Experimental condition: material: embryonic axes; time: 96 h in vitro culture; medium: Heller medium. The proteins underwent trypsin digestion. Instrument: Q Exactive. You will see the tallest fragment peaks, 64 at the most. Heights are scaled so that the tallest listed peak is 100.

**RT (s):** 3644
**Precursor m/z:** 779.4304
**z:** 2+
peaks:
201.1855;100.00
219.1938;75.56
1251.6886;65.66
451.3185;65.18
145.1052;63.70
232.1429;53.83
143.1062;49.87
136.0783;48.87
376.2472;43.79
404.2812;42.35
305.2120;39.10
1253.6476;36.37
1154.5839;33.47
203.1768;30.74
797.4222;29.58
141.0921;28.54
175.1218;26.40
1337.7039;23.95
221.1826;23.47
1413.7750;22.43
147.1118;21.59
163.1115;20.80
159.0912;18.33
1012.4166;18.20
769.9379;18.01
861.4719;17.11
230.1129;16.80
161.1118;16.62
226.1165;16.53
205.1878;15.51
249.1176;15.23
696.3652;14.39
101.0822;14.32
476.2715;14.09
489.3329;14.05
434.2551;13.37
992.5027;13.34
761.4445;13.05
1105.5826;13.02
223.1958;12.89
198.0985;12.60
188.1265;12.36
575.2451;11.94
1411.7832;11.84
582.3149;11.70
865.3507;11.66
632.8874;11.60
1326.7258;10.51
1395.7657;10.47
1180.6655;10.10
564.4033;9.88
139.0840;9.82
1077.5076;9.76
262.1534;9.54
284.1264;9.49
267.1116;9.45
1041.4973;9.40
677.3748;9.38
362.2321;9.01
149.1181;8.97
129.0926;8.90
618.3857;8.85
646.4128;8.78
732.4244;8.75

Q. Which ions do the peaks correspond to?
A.
mz,ion
175.1218,y1
232.1429,y2
696.3652,y6
797.4222,y7
1041.4973,y9
1154.5839,y10
404.2812,b1
646.4128,b3
761.4445,b4
1326.7258,b9
305.2120,tag ion

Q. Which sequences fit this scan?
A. (+304.21)-VLEDTHVIDGR
Probability correct: 99%

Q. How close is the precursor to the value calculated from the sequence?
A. Calc. m/z 779.4305, error -0.2 ppm.